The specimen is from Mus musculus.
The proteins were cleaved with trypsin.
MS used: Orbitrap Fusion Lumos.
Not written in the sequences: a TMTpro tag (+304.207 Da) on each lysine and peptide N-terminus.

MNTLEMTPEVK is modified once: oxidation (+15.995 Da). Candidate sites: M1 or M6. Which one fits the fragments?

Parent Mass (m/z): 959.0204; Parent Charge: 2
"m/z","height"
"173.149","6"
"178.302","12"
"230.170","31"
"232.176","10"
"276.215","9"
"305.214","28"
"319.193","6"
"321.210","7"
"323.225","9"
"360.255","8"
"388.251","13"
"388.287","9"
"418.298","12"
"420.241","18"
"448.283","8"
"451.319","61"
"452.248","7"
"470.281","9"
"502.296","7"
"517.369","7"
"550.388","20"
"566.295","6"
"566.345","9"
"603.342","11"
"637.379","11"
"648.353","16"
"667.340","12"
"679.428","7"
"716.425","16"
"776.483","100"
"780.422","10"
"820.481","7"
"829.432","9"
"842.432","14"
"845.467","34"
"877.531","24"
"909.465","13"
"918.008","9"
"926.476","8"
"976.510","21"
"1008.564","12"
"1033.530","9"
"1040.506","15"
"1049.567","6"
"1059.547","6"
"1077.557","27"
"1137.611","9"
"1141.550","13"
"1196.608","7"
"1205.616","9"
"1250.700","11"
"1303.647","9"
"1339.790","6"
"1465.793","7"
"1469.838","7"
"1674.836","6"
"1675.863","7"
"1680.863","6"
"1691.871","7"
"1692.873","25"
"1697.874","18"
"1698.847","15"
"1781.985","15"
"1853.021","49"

The modified residue is M1: M(ox)NTLEMTPEVK. Compatible with b(3) at 667.340, b(5) at 909.465 and y(6) at 1008.564: M1. Not compatible: M6.

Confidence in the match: very strong
Matched peaks: 305.21 intact tag | 451.32 y(1) | 452.25 b(1) | 502.30 b(2)-64 | 550.39 y(2) | 566.30 b(2) | 603.34 b(3)-64 | 667.34 b(3) | 679.43 y(3) | 716.43 b(4)-64 | 776.48 y(4) | 780.42 b(4) | 845.47 b(5)-64 | 877.53 y(5) | 909.47 b(5) | 976.51 b(6)-64 | 1008.56 y(6) | 1040.51 b(6) | 1077.56 b(7)-64 | 1137.61 y(7) | 1141.55 b(7) | 1250.70 y(8) | 1303.65 b(9)-64 | 1465.79 y(10)